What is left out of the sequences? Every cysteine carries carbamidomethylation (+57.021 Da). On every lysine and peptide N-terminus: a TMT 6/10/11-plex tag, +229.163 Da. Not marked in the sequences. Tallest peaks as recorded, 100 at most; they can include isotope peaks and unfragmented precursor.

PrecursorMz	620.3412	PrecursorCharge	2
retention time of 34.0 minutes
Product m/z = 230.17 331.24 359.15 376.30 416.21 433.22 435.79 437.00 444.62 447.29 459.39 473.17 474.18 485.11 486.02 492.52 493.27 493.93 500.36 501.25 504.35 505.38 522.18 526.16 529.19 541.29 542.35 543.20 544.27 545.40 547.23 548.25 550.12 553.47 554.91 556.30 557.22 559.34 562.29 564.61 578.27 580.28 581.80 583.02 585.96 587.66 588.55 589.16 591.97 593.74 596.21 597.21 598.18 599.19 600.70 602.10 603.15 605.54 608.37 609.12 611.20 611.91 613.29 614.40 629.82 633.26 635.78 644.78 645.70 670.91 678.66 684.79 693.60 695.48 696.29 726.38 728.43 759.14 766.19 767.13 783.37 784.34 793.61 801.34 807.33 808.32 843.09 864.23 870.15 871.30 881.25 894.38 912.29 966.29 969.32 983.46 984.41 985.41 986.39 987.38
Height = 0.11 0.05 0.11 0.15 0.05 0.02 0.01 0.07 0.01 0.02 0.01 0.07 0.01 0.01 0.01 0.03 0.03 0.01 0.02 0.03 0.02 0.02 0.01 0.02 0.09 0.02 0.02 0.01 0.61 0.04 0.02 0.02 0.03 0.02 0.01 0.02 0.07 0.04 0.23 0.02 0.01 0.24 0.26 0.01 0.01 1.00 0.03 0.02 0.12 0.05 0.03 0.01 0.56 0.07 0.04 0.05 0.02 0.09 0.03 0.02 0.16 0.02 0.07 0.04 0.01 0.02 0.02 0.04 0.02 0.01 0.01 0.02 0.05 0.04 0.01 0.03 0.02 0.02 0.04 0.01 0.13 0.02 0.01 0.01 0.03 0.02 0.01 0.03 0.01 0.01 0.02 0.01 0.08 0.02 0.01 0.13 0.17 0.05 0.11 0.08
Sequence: EGLS(+79.97)PAK (0.98)
PTMs: phosphorylation on S4 | Chemical formula: C46[13C]8H93N10[15N]2O18P | Theoretical neutral mass: 1238.6677 Da | Precursor mass error: +0.1 ppm | Explained intensity: 36% | Backbone bonds with an ion: 6 of 6 | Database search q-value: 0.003 | Observed mass: 1238.668 Da
Peaks accounted for: 331.24 a1, 359.15 b1, 376.30 y1, 416.21 b2, 447.29 y2, 501.25 a3, 529.19 b3, 544.27 y3, 545.40 y3 isotope, 598.18 b4-H3PO4, 599.19 b4-H3PO4 isotope, 611.20 p-H2O++, 613.29 y4-H3PO4, 695.48 b5-H3PO4, 726.38 y5-H3PO4, 766.19 b6-H3PO4, 767.13 b6-H3PO4 isotope, 783.37 y6-H3PO4, 784.34 y6-H3PO4 isotope, 807.33 y5-NH3, 808.32 y5-NH3 isotope

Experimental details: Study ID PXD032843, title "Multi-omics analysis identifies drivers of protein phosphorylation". organism=Mus musculus. Sample conditions: strain: Collaborative Cross strains (mixed in multiplex); material: liver; treatment: fasted 6 hours; extract: Fe-NTA phosphopeptide enrichment; multiplexed samples: male and female mice of 58 Collaborative Cross strains plus pooled reference. Proteolysis was carried out with trypsin. Which fragmentation method? CID. Low-resolution MS/MS; allow 0.5 m/z on fragment masses.